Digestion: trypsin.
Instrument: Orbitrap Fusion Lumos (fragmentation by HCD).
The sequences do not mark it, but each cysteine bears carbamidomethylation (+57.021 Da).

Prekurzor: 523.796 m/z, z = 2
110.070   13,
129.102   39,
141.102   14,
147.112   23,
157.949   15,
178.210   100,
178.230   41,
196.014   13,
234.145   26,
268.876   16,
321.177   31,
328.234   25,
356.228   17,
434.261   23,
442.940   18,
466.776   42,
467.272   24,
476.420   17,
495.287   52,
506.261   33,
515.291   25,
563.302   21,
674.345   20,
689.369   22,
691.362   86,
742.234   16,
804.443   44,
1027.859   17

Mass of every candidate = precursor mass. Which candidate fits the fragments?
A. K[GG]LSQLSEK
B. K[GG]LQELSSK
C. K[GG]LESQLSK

Candidate B, K[GG]LQELSSK. b and y ions matched: 4 for A, 8 for B and 5 for C.

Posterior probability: 0.99
Ions assigned:
y1: 147.112
y2: 234.145
y3: 321.177
y4: 434.261
y5: 563.302
y6: 691.362
y7: 804.443
b2: 356.228
y1-H2O: 129.102
y6-NH3: 674.345
a2: 328.234
precursor-NH3²⁺: 515.291